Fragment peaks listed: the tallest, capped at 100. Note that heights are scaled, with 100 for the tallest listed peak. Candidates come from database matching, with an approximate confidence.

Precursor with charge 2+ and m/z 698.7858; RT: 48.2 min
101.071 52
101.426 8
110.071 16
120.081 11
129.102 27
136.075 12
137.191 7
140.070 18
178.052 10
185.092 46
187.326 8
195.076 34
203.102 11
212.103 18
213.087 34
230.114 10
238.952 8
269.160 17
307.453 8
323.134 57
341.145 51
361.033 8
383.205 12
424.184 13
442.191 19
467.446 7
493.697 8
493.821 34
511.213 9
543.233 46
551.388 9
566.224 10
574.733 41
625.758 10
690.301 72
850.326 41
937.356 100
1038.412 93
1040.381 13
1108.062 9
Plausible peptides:
* ETQTSC[Carbamidomethyl]FC[Carbamidomethyl]NHL [0.99]
Modified residues: carbamidomethylation on C6 and carbamidomethylation on C8; Calculated mass: 1395.5547 Da; Mass error: +1.7 ppm; Protein's organism: Homo sapiens; Observed mass: 1395.557 Da; Order not shown by the fragments: E1-Q3, H10-L11
Peaks accounted for: 937.356 is y7, 1038.412 is y8, 690.301 is y5, 101.071 is imm(Q), 341.145 is b3-H2O, 543.233 is y4, 574.733 is y9-H2O 2+, 850.326 is y6, 213.087 is b2-H2O, 442.191 is b4-H2O, 212.103 is internal-TQ-H2O, 269.160 is y2, 110.071 is imm(H), 383.205 is y3, 120.081 is imm(F), 203.102 is a2, 230.114 is internal-TQ

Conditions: Organism: Homo sapiens. Experimental condition: clinical group: acute myeloid leukemia; method: Q Exactive LC-MS/MS. Fragmentation: HCD.